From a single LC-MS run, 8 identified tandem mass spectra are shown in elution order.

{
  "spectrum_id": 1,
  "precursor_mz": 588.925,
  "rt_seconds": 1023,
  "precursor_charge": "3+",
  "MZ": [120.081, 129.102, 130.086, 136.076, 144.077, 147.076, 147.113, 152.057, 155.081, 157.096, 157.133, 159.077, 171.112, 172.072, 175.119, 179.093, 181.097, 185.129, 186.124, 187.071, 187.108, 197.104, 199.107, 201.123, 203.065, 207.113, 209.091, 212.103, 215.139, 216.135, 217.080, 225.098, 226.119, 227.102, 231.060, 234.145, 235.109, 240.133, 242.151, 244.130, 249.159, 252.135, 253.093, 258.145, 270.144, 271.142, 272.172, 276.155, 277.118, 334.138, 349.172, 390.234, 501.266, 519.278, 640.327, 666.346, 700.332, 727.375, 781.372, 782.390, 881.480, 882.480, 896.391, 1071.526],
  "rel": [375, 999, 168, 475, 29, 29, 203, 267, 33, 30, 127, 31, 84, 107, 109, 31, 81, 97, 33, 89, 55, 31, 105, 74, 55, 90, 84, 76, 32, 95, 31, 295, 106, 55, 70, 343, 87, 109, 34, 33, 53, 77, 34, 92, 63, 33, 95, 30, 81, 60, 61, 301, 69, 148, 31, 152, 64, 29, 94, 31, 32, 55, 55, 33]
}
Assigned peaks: y1 +K at 147.11 | y2 +S at 234.15 | y4 +GV at 390.23 | y5 +E at 519.28 | y6 +F at 666.35 | y7 +D at 781.37 | y8 +D at 896.39 | b2 +NG at 172.07 | b3 +V at 271.14 | y1-H2O at 129.10 | y1-NH3 at 130.09 | y2-H2O at 216.14 | y4-NH3++ at 187.11 | y5-H2O at 501.27 | a2 at 144.08 | GVS-H2O internal at 226.12 | GVS internal at 244.13 | FEG internal at 334.14 | immonium F at 120.08
Candidate sequences:
  NGVSHSTADDDFEGVSK (99%)

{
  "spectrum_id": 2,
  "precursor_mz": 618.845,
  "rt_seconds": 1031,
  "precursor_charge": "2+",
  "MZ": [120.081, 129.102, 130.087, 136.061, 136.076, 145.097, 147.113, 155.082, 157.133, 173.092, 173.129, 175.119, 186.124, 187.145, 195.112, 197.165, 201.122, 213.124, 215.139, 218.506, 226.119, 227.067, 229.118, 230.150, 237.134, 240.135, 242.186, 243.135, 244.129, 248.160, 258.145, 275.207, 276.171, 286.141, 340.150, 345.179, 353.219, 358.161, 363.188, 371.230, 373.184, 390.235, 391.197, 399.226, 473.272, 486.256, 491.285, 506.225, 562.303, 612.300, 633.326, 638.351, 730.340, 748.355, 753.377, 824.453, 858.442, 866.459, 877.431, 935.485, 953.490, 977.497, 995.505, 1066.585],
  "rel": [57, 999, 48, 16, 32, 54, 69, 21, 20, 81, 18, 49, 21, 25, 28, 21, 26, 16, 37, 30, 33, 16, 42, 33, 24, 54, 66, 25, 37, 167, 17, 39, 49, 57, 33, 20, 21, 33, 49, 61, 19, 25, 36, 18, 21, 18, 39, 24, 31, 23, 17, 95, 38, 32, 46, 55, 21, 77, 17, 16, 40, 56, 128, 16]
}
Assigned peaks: y1 +K at 147.11 | y2 +T at 248.16 | y3 +D at 363.19 | y4 +K at 491.29 | y5 +F at 638.35 | y6 +D at 753.38 | y7 +L at 866.46 | y8 +E at 995.51 | y9++ +K at 562.30 | b2 +IK at 242.19 | b3 +E at 371.23 | y1-H2O at 129.10 | y1-NH3 at 130.09 | y2-H2O at 230.15 | y3-H2O at 345.18 | y4-H2O at 473.27 | y8-H2O at 977.50 | b3-H2O at 353.22 | ELD-H2O internal at 340.15 | ELD internal at 358.16 | DFK internal at 391.20 | KELD internal at 486.26 | DFKD internal at 506.23 | immonium F at 120.08
Candidate sequences:
  IKELDFKDTK (99%)

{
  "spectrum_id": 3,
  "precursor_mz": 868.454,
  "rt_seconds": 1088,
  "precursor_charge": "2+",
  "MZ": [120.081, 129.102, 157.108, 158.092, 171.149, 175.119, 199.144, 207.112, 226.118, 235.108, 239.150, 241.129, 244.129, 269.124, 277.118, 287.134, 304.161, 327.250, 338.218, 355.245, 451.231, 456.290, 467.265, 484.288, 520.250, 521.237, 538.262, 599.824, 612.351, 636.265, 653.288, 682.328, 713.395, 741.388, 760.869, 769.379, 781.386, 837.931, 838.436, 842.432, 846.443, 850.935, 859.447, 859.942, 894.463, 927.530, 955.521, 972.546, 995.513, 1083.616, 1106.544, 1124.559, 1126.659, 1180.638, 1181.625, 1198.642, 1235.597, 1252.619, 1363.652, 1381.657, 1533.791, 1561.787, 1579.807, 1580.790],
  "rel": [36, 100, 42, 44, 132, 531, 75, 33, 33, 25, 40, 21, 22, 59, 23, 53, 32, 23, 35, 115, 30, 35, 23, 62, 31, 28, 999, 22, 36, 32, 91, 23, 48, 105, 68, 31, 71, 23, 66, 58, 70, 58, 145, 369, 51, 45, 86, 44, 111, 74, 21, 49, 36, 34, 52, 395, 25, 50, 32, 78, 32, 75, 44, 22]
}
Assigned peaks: y1 +R at 175.12 | y2 +E at 304.16 | y3 +F at 451.23 | y4 +S at 538.26 | y5 +D at 653.29 | y6 +K at 781.39 | y7 +L at 894.46 | y8 +T at 995.51 | y9 +E at 1124.56 | y10 +Q at 1252.62 | y11 +E at 1381.66 | y12++ +R at 769.38 | b2 +VV at 199.14 | b3 +R at 355.25 | b4 +E at 484.29 | b5 +Q at 612.35 | b6 +E at 741.39 | b7 +T at 842.43 | b8 +L at 955.52 | b9 +K at 1083.62 | b10 +D at 1198.64 | b10++ at 599.82 | b13 +SFE at 1561.79 | y1-H2O at 157.11 | y1-NH3 at 158.09 | y2-NH3 at 287.13 | y4-H2O at 520.25 | y4-NH3 at 521.24 | y5-NH3 at 636.27 | y9-H2O at 1106.54 | y10-NH3 at 1235.60 | y11-H2O at 1363.65 | y11-H2O++ at 682.33 | y12-NH3++ at 760.87 | b3-NH3 at 338.22 | b4-NH3 at 467.27 | b10-H2O at 1180.64 | b10-NH3 at 1181.63 | a2 at 171.15 | a3 at 327.25 | a4 at 456.29 | a6 at 713.40 | a8 at 927.53 | a13 at 1533.79 | parent-H2O++ at 859.45 | parent-NH3++ at 859.94 | SF-CO internal at 207.11 | SF internal at 235.11 | KD internal at 244.13 | FE internal at 277.12 | immonium F at 120.08
Candidate sequences:
  VVREQETLKDSFER (99%)

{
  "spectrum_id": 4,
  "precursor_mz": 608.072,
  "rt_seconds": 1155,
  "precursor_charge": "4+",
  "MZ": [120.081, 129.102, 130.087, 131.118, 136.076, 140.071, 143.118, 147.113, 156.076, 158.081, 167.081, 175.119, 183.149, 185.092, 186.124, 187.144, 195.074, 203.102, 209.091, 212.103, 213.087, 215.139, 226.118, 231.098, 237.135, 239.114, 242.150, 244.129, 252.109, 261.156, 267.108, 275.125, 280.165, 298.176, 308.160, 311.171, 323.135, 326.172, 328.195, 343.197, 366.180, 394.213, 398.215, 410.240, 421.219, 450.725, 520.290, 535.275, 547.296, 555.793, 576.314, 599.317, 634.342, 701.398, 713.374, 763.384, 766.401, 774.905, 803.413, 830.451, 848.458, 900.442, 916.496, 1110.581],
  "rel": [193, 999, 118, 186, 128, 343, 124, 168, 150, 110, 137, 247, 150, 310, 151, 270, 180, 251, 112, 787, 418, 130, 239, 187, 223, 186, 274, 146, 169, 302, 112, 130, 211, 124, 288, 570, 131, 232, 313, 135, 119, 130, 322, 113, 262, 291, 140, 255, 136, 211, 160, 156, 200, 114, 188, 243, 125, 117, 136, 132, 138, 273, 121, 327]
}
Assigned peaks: y1 +K at 147.11 | y2 +N at 261.16 | y3 +H at 398.22 | y4 +H at 535.28 | y5 +V at 634.34 | y6 +E at 763.38 | y7 +H at 900.44 | y7++ at 450.73 | y9 +PI at 1110.58 | y9++ at 555.79 | y13++ at 774.91 | b2 +ET at 231.10 | b16+++ at 599.32 | y1-H2O at 129.10 | y1-NH3 at 130.09 | y2-NH3 at 244.13 | b2-H2O at 213.09 | b3-H2O at 326.17 | a2 at 203.10 | TVP-H2O internal at 280.17 | TVP internal at 298.18 | PNV internal at 311.17 | TIQ internal at 343.20 | PNVV internal at 410.24 | PNVVH internal at 547.30 | PIHEV internal at 576.31 | PIHEVH internal at 713.37
Candidate sequences:
  ETIQPNVVHTTVPIHEVHHNK (99%)

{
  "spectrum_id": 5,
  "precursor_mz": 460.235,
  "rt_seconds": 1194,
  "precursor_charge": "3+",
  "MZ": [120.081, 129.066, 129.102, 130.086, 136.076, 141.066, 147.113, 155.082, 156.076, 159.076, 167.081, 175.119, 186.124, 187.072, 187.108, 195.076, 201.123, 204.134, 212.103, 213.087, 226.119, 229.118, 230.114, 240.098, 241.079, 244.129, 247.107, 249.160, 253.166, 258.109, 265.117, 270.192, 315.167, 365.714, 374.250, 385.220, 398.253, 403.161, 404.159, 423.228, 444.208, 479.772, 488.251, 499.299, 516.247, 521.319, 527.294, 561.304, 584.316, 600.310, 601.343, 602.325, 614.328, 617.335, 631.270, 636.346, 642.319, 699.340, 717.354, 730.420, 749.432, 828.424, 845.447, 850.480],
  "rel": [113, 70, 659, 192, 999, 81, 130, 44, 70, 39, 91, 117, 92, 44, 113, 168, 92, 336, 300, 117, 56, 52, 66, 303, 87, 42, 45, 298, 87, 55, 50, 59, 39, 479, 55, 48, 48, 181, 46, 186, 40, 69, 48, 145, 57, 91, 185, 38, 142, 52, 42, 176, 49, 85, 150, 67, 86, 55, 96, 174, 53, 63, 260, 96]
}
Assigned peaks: y1 +K at 147.11 | y2 +G at 204.13 | y5 +RQE at 617.34 | y6 +L at 730.42 | y6++ at 365.71 | y7 +D at 845.45 | y7++ at 423.23 | y8++ +I at 479.77 | y9++ +Y at 561.30 | b2 +QE at 258.11 | y1-H2O at 129.10 | y1-NH3 at 130.09 | y2-H2O at 186.12 | y2-NH3 at 187.11 | y3-H2O at 315.17 | y4-NH3 at 444.21 | y5-NH3 at 600.31 | y7-NH3 at 828.42 | b2-H2O at 240.10 | b2-NH3 at 241.08 | b3-H2O at 403.16 | b4-H2O at 516.25 | b5-H2O at 631.27 | a2 at 230.11 | EG-CO internal at 159.08 | EG internal at 187.07 | ID-CO internal at 201.12 | ID internal at 229.12 | LR internal at 270.19 | DLR internal at 385.22 | LRQ internal at 398.25 | LRQE internal at 527.29 | immonium Y at 136.08
Candidate sequences:
  QEYIDLRQEGK (99%)

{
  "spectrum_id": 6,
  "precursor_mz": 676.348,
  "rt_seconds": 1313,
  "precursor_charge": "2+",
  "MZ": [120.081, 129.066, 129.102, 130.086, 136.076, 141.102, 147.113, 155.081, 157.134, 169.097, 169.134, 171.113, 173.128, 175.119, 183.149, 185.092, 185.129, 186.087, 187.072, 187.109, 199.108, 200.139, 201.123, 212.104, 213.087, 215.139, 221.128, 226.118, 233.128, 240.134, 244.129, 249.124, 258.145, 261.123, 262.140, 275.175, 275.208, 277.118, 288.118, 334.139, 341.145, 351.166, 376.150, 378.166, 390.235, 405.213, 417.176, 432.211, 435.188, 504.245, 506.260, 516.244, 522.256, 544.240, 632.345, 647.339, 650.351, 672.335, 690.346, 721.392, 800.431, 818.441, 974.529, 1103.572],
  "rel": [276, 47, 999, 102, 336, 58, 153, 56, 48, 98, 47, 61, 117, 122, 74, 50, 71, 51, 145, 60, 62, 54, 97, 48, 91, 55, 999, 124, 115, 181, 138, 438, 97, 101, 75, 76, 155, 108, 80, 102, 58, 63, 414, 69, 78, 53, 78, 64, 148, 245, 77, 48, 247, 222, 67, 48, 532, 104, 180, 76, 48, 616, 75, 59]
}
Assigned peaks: y1 +K at 147.11 | y2 +K at 275.21 | y3 +D at 390.24 | y5 +PY at 650.35 | y6 +A at 721.39 | y7 +P at 818.44 | y9 +GV at 974.53 | y10 +E at 1103.57 | b2 +TF at 249.12 | b3 +E at 378.17 | b4 +G at 435.19 | y1-H2O at 129.10 | y1-NH3 at 130.09 | y5-H2O at 632.35 | y7-H2O at 800.43 | b4-H2O at 417.18 | b5-H2O at 516.24 | a2 at 221.13 | PA-CO internal at 141.10 | PA internal at 169.10 | EG internal at 187.07 | PY-CO internal at 233.13 | DK internal at 244.13 | PY internal at 261.12 | FE internal at 277.12 | FEG internal at 334.14 | PYD internal at 376.15 | PYDK internal at 504.25 | PAPYD internal at 544.24 | PAPYDK internal at 672.34 | immonium F at 120.08 | immonium Y at 136.08
Candidate sequences:
  TFEGVPAPYDKK (99%)

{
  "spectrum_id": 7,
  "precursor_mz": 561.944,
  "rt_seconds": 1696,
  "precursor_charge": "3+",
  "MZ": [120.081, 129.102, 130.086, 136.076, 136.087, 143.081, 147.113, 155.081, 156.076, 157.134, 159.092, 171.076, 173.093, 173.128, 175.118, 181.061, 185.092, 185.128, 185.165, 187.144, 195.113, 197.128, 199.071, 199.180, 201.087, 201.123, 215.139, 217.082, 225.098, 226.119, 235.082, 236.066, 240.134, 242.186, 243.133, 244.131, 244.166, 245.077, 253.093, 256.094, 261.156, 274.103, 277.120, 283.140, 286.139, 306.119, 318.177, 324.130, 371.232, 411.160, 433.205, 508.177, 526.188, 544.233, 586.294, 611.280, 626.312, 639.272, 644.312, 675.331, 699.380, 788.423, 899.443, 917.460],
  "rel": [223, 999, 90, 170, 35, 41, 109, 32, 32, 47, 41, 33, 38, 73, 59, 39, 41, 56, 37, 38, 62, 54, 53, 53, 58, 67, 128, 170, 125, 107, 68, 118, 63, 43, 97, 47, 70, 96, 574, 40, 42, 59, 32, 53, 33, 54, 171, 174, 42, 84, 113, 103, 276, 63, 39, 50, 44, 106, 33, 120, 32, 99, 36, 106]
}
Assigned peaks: y1 +K at 147.11 | y2 +N at 261.16 | y3 +G at 318.18 | y4 +D at 433.21 | y6 +IE at 675.33 | y8 +EL at 917.46 | b2 +DH at 253.09 | b3 +A at 324.13 | b4 +S at 411.16 | b5 +D at 526.19 | b6 +I at 639.27 | b11++ at 626.31 | y1-H2O at 129.10 | y1-NH3 at 130.09 | y2-NH3 at 244.13 | y5-H2O at 544.23 | y8-H2O at 899.44 | b2-H2O at 235.08 | b3-H2O at 306.12 | b5-H2O at 508.18 | a2 at 225.10 | a6 at 611.28 | EL-CO internal at 215.14 | ED-CO internal at 217.08 | IK internal at 242.19 | EL internal at 243.13 | ED internal at 245.08 | ASD-H2O internal at 256.09 | ASD internal at 274.10 | IKE internal at 371.23
Candidate sequences:
  DHASDIKELIEDGNK (99%)

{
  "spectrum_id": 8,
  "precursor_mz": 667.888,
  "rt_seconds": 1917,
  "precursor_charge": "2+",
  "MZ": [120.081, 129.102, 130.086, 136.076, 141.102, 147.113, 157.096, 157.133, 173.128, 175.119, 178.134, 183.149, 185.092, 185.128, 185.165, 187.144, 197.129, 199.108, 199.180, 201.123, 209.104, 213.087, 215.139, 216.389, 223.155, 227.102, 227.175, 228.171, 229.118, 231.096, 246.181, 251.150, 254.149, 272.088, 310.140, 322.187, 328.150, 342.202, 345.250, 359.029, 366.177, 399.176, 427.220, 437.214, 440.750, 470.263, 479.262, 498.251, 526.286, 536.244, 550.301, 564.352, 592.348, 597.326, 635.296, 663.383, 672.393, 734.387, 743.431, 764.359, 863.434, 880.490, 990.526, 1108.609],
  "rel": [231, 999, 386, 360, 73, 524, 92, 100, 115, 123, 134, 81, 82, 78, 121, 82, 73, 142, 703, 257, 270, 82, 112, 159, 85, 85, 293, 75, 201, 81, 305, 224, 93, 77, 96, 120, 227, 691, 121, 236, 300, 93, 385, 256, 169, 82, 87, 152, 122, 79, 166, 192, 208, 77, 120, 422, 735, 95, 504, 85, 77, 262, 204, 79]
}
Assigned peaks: y1 +K at 147.11 | y2 +V at 246.18 | y3 +V at 345.25 | y6 +PTE at 672.39 | y7 +A at 743.43 | y8 +H at 880.49 | y8++ at 440.75 | y10 +DL at 1108.61 | b2 +LI at 227.18 | b3 +D at 342.20 | b5 +LH at 592.35 | b6 +A at 663.38 | b9 +PTE at 990.53 | y1-H2O at 129.10 | y1-NH3 at 130.09 | y2-H2O at 228.17 | a2 at 199.18 | a5 at 564.35 | PT internal at 199.11 | ID-CO internal at 201.12 | HA internal at 209.10 | TE-H2O internal at 213.09 | LH-CO internal at 223.16 | ID internal at 229.12 | TE internal at 231.10 | LH internal at 251.15 | PTE-H2O internal at 310.14 | LHA internal at 322.19 | PTE internal at 328.15 | DLH internal at 366.18 | PTEV internal at 427.22 | DLHA internal at 437.21 | IDLH internal at 479.26 | PTEVV internal at 526.29
Candidate sequences:
  LIDLHAPTEVVK (99%)

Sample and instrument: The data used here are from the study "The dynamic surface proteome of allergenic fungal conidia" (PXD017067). Live conidia washed in ammonium bicarbonate, shaved with trypsin for 5 min, filtered and dried; secreted proteins purified by C4 SPE and digested. Nano-RSLC C18 reversed-phase, Q Exactive Plus/HF, positive mode, Top10 DDA with HCD. Sample conditions: organism: Alternaria alternata; material: resting conidia. Proteins were proteolysed with trypsin.